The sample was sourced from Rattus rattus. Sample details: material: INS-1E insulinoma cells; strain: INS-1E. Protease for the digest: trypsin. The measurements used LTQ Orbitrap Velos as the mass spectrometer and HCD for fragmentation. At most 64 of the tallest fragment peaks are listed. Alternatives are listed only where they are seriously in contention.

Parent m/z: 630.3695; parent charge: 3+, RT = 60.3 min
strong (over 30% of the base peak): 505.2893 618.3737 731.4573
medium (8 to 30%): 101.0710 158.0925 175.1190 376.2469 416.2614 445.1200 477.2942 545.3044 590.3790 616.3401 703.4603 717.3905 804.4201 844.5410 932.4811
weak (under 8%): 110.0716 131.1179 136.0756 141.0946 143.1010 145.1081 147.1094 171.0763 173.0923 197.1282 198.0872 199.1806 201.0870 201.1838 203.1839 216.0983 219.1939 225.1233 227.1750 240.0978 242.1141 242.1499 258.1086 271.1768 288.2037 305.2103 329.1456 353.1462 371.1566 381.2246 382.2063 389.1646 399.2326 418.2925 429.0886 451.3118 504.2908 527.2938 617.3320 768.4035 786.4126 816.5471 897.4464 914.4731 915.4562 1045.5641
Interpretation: (itraq8)-AELLLLQSTAEQLR (confidence 99%)
Modified residues: an iTRAQ 8-plex tag on the N-terminus
Formula: C76[13C]7H145N22[15N]O26
Calculated monoisotopic mass: 1888.0936 Da
Precursor error: -3.7 ppm
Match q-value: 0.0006
Protein match: Neuronal pentraxin receptor (Nptxr, O35764)
Order taken from the database: none
Marked peaks: 175.1190: y1 +R; 288.2037: y2 +L; 416.2614: y3 +Q; 545.3044: y4 +E; 616.3401: y5 +A; 717.3905: y6 +T; 804.4201: y7 +S; 932.4811: y8 +Q; 1045.5641: y9 +L; 376.2469: b1 +(itraq8)-A; 505.2893: b2 +E; 618.3737: b3 +L; 731.4573: b4 +L; 844.5410: b5 +L; 158.0925: y1-NH3; 271.1768: y2-NH3; 399.2326: y3-NH3; 527.2938: y4-H2O; 786.4126: y7-H2O; 914.4731: y8-H2O; 915.4562: y8-NH3; 477.2942: a2; 590.3790: a3; 703.4603: a4; 816.5471: a5; 173.0923: internal TA; 198.0872: internal QS-H2O; 199.1806: internal LL-CO; 201.0870: internal AE; 216.0983: internal QS; 227.1750: internal LL; 240.0978: internal EQ-H2O; 242.1499: internal LQ; 258.1086: internal EQ; 329.1456: internal AEQ; 389.1646: internal STAE; 101.0710: imm(Q); 305.2103: intact tag